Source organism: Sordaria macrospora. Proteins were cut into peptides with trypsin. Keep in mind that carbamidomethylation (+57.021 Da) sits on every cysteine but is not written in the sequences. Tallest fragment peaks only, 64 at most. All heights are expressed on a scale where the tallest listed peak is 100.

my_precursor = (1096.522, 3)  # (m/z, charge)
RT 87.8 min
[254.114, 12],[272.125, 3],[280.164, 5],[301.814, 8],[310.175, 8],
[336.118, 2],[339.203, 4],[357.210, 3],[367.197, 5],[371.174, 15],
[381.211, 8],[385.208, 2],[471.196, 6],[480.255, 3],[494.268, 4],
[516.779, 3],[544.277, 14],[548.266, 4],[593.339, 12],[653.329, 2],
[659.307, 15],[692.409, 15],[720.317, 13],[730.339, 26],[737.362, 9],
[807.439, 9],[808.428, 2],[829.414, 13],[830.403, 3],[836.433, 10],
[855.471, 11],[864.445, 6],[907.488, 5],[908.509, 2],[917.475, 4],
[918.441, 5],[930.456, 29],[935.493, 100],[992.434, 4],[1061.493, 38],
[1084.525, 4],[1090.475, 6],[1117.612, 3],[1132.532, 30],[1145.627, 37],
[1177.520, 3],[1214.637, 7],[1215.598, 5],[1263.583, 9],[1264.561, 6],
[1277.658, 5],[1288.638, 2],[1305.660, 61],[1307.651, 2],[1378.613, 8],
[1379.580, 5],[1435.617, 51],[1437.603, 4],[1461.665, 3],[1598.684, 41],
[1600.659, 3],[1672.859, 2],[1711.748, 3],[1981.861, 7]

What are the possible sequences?
VVSGHLVN[+0.9840]GAPLCPSSLYGDMAMTVADYAYK
Certainty: 99%

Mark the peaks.
internal VN[+0.9840]G (272.13) | y2 (310.18) | internal YGD (336.12) | internal GAPL (339.20) | internal PLC (371.17) | y3 (381.21) | internal LVN[+0.9840]G (385.21) | b5 (480.26) | b11(2+) (516.78) | y4 (544.28) | internal PSSLY (548.27) | b6 (593.34) | b13(2+) (653.33) | y5 (659.31) | b7 (692.41) | y6 (730.34) | b8 (807.44) | y7 (829.41) | b17-H2O(2+) (836.43) | b9 (864.45) | b10-H2O (917.48) | b18-NH3(2+) (918.44) | y8 (930.46) | b10 (935.49) | y9 (1061.49) | y10 (1132.53) | b12 (1145.63) | y11 (1263.58) | a13 (1277.66) | b13-NH3 (1288.64) | b13 (1305.66) | y12 (1378.61) | y13 (1435.62) | y14 (1598.68) | b17-NH3 (1672.86) | y15 (1711.75)

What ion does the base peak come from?
m/z 935.493 represents b10, namely the first 10 residues (VVSGHLVNGA), charge 1+.

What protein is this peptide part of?
Polyketide synthase (SMACR_03130, A0A8S9A1B2), residues 1338 to 1368; it is shared, with other genes numbering 1.

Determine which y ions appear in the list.
y2, y3, y4, y5, y6, y7, y8, y9, y10, y11, y12, y13, y14 and y15.